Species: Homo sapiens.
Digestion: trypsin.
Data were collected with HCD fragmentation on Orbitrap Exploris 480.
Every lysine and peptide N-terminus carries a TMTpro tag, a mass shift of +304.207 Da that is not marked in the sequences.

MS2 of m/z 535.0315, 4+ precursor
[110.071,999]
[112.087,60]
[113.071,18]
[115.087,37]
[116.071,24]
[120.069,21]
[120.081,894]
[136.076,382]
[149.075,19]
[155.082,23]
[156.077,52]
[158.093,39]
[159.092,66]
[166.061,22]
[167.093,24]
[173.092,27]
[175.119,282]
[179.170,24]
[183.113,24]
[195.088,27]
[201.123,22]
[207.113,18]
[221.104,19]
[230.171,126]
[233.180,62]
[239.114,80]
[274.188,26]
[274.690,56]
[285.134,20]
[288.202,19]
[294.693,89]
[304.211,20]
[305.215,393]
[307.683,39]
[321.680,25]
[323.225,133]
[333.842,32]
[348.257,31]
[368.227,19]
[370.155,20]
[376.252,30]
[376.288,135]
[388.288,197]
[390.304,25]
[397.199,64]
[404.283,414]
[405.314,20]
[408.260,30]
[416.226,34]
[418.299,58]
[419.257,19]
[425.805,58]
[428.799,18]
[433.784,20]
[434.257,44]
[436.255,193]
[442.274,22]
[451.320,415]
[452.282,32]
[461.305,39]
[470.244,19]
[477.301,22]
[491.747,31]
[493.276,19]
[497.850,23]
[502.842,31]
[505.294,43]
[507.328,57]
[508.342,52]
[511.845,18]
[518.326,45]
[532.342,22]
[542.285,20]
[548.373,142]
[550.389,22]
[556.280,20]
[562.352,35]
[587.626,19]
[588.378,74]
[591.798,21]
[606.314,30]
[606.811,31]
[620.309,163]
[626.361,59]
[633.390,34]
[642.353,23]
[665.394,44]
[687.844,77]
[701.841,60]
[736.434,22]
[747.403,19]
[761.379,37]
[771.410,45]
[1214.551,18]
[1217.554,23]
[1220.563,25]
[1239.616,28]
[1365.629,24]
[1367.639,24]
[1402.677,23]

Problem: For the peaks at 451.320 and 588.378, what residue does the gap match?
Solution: The two peaks differ by 137.058; this matches histidine (H), residue mass 137.059.

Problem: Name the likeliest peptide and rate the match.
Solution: MGFRDEAAGYFHK, near certain

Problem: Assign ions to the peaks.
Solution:
m/z 451.320: y1
m/z 588.378: y2
m/z 294.693: y2^2
m/z 368.227: y3^2
m/z 436.255: b1
m/z 493.276: b2
m/z 556.280: b7^2
m/z 591.798: b8^2
m/z 1239.616: b9
m/z 620.309: b9^2
m/z 1402.677: b10
m/z 701.841: b10^2
m/z 408.260: a1
m/z 285.134: internal-FH
m/z 110.071: imm. H
m/z 112.087: imm. R-17
m/z 120.081: imm. F
m/z 136.076: imm. Y
m/z 305.215: whole tag

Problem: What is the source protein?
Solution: Protein arginine N-methyltransferase 9 (PRMT9, Q6P2P2), residues 114 to 126.